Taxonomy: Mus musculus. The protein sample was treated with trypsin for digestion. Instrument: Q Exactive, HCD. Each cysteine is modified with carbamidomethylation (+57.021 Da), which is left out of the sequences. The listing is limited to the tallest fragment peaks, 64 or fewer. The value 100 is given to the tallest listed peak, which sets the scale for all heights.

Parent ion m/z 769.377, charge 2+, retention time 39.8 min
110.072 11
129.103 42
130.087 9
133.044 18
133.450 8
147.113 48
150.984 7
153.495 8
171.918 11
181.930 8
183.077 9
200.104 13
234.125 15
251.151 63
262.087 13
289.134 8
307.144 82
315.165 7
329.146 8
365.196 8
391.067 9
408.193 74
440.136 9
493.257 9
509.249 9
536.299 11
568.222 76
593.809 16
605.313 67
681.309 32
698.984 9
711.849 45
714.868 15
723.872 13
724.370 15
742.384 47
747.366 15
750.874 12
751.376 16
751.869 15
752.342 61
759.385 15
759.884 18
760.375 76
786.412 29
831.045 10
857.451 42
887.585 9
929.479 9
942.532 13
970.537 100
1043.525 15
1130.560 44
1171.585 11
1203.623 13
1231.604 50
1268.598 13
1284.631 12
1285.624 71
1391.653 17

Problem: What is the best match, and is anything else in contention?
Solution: AQETRTVALCTCK
Posterior probability: 99%

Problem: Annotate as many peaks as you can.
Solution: 147.113: y1, 307.144: y2, 408.193: y3, 568.222: y4, 681.309: y5, 752.342: y6, 605.313: y10++, 200.104: b2, 329.146: b3, 786.412: b7, 857.451: b8, 970.537: b9, 1130.560: b10, 1231.604: b11, 1391.653: b12, 129.103: y1-H2O, 130.087: y1-NH3, 289.134: y2-H2O, 183.077: b2-NH3, 1203.623: a11, 760.375: parent-H2O++, 262.087: internal CT, 133.044: Imm-C(cam)

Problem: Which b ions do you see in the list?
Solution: b2, b3, b7, b8, b9, b10, b11 and b12.

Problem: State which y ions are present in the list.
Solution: y1, y2, y3, y4, y5, y6 and y10.

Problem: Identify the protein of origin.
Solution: CDGSH iron-sulfur domain-containing protein 3, mitochondrial (Cisd3, B1AR13), residues 99 to 111.